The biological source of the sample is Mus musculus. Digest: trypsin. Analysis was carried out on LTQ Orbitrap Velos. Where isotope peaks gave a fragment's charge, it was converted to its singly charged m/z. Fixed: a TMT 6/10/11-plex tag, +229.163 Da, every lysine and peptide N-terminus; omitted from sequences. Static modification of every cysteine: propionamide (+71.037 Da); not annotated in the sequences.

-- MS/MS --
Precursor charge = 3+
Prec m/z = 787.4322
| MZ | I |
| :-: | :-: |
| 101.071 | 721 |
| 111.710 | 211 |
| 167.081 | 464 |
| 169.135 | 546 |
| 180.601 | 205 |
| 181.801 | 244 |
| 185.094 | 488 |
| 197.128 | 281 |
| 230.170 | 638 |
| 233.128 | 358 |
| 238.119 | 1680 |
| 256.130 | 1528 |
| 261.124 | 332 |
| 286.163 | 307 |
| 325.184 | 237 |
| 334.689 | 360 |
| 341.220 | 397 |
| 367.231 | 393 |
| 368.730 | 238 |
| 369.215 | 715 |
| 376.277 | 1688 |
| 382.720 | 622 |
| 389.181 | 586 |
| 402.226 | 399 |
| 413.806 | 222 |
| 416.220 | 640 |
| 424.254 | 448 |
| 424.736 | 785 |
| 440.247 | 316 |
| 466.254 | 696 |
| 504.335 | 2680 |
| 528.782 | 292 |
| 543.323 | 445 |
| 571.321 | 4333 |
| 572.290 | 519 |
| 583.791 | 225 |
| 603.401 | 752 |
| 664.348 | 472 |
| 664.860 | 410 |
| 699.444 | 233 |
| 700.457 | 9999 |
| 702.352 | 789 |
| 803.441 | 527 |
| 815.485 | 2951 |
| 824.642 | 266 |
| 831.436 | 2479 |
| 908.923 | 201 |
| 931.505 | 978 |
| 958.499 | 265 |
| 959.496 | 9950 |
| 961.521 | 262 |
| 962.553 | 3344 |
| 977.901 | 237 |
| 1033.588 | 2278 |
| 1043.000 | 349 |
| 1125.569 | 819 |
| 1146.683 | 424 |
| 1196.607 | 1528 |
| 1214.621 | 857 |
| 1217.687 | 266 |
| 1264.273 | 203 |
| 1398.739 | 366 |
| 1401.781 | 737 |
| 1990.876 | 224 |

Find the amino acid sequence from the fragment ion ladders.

Neutral mass 2359.275 Da (precursor m/z 787.4322, 3+).

y series, read from the C-terminus, beginning at water plus a proton (19.018):
y1 376.277: +357.259 = K(+229.16)
y2 504.335: +128.058 = Q
y3 603.401: +99.066 = V
y4 700.457: +97.056 = P
y5 815.485: +115.028 = D
y6 962.553: +147.068 = F
y7 1033.588: +71.035 = A
y8 1146.683: +113.095 = L/I
The whole peptide (MH+) lies 1213.60 above the last y ion, matching an unresolved gap

The b series goes from the N-terminus, and its starting value is a proton (1.007):
b1 367.231: +366.224 = H with the terminal +229.16
b2 424.254: +57.023 = G
b3 571.321: +147.067 = F
b5 831.436: +260.115 = perhaps L/I + M(+15.99), or P + Y (order unknown)
b6 959.496: +128.060 = Q
b(n) 1214.621: +255.125 = an unresolved gap
b(n) 1398.739: +184.118 = perhaps A + L/I (order unknown)

Sequence with mass gaps: HGF<260.115>Q<255.125>LAFDPVQK. Mass does not tell L from I, so L stands for either.

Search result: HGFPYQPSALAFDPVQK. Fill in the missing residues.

The gap of 260.115 is PY, calculated 260.116.
The gap of 255.125 is PSA, calculated 255.122.
Calculated mass 2359.273 Da; observed 2359.275 Da.

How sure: very strong, 99%
Identified fragments: y_4 at 700.457, b_6 at 959.496, b_3 at 571.321, y_6 at 962.553, y_5 at 815.485, y_2 at 504.335, b_5 at 831.436, y_7 at 1033.588, y_1 at 376.277, internal PSA-H2O at 238.119, internal PSA at 256.130, b_9-H2O at 1196.607, a_6 at 931.505, b_9 at 1214.621, b_8-H2O at 1125.569, y_3 at 603.401, y_11 at 1401.781, Imm-Q at 101.071, internal PSAL at 369.215, b_5²⁺ at 416.220, whole tag at 230.170, internal PYQ at 389.181, internal PV-CO at 169.135, a_5 at 803.441, b_8²⁺ at 572.290, internal PS at 185.094, b_10²⁺ at 664.348, internal PS-H2O at 167.081, b_2 at 424.254, a_3 at 543.323, y_8 at 1146.683, b_1 at 367.231, b_11 at 1398.739, b_4²⁺ at 334.689, internal PY-CO at 233.128, internal PY at 261.124, internal PSALA at 440.247, b_3²⁺ at 286.163, b_7²⁺ at 528.782, internal PV at 197.128